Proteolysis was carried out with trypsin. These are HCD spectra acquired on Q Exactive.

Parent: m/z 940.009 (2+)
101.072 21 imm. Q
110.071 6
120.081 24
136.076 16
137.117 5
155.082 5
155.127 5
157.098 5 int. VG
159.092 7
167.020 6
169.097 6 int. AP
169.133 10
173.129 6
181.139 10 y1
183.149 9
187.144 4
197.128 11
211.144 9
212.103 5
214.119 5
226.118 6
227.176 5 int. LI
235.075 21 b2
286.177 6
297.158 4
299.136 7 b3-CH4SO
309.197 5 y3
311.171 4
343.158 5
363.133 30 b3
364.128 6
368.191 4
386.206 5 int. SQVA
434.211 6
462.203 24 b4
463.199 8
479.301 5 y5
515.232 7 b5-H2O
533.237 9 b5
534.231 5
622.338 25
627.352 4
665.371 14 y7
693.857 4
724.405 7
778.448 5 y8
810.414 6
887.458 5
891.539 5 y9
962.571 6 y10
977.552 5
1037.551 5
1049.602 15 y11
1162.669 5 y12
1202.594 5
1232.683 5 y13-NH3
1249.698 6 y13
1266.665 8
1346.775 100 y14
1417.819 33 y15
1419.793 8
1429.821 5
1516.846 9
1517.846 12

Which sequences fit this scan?
M(+15.99)SQVAPSLSALIGEAVGAR(+6.02)
Reliability: confident

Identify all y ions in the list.
y1, y3, y5, y7, y8, y9, y10, y11, y12, y13, y14 and y15.

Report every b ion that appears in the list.
b2, b3, b4 and b5.